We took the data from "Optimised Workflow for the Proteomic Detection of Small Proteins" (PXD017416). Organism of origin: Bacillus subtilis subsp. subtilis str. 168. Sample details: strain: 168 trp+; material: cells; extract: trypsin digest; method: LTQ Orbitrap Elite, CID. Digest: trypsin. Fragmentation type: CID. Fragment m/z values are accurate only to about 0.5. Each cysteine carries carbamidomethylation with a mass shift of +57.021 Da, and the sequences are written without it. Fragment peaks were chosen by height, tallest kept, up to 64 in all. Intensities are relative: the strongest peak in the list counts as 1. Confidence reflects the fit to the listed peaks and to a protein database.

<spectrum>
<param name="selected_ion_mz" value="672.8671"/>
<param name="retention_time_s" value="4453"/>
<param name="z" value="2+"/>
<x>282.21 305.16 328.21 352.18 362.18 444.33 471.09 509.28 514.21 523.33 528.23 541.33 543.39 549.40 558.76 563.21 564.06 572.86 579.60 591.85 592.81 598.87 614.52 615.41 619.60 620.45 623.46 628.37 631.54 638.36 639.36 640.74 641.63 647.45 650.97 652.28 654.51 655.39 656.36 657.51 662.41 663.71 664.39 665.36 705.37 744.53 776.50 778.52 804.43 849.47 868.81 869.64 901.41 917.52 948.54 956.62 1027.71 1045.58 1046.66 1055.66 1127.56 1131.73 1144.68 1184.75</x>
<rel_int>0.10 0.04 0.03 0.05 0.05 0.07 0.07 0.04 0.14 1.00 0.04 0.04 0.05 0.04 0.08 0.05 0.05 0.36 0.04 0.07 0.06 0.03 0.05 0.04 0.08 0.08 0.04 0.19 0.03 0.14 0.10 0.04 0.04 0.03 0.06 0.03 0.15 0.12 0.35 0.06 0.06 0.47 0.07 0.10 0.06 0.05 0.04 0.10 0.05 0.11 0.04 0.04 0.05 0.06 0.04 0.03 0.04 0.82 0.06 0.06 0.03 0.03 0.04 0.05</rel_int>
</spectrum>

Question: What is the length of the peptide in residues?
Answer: 13 amino acid residues.

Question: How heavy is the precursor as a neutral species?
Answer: Using (m/z − 1.00728) × 2, the mass is 1343.720 Da.

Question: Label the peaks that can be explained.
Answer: y5 = 528.23, y6 +H = 665.36, y7 +I = 778.52, y8 +A = 849.47, y9 +V = 948.54, y10 +P = 1045.58, y11 +V = 1144.68, y11^2 = 572.86, y12^2 +T = 623.46, b12^2 = 620.45, b6-H2O = 549.40, b7-H2O = 662.41, b3-H2O or y3-H2O = 282.21, y10^2 or b10^2 = 523.33, parent-H2O^2 = 663.71, y10 isotope = 1046.66

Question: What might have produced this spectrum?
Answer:
* VTVPVAIHLDHGS 0.99

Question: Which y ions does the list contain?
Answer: y5, y6, y7, y8, y9, y10, y11 and y12.

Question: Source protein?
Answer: Probable fructose-bisphosphate aldolase (fbaA, P13243), residues 76 to 88.

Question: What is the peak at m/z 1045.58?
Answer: The signal at m/z 1045.58 corresponds to y10, namely the last 10 residues (PVAIHLDHGS), charge 1+.

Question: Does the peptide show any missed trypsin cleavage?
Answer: Missed sites: 0.